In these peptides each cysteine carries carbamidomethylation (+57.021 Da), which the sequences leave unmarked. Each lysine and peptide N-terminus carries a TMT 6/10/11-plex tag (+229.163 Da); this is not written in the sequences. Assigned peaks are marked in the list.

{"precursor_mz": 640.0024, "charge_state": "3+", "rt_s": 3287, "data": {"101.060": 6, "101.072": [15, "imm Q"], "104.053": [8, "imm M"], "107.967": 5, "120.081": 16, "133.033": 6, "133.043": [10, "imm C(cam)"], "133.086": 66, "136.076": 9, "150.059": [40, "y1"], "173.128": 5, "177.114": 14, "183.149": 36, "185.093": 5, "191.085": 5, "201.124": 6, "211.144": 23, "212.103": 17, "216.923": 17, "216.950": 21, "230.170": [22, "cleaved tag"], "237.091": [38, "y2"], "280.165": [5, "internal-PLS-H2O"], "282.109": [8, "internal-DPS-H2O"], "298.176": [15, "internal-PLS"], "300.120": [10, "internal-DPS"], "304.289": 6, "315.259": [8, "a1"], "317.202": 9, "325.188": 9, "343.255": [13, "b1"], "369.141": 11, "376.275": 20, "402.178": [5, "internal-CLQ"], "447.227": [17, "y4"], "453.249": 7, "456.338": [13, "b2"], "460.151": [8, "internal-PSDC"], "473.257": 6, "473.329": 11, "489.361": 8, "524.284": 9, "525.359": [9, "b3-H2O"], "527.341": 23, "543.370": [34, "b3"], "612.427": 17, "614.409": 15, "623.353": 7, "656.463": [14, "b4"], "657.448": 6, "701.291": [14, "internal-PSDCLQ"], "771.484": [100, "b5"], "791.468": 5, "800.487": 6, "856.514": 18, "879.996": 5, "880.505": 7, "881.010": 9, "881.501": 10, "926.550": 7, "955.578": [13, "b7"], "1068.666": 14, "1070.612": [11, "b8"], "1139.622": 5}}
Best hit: IISLDPSDCLQPLSM 99%
Modifications: only the fixed ones; Chemical formula: C80[13C]4H141N18[15N]O27S2; Monoisotopic mass: 1916.9790 Da; Intensity explained: 46%; Bonds covered: 10 of 14; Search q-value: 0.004

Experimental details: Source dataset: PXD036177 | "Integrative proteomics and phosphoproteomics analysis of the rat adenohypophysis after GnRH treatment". This one is from Rattus norvegicus. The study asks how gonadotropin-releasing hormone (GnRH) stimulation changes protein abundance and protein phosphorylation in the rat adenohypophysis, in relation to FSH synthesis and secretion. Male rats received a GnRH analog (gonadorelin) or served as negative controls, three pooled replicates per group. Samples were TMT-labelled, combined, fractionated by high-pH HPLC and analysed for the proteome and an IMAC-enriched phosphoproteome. Experimental condition: material: adenohypophysis; multiplexed conditions: negative control and GnRH (gonadorelin) treated. The protease here was trypsin. The instrument in this experiment was Q Exactive HF; ions were fragmented by HCD.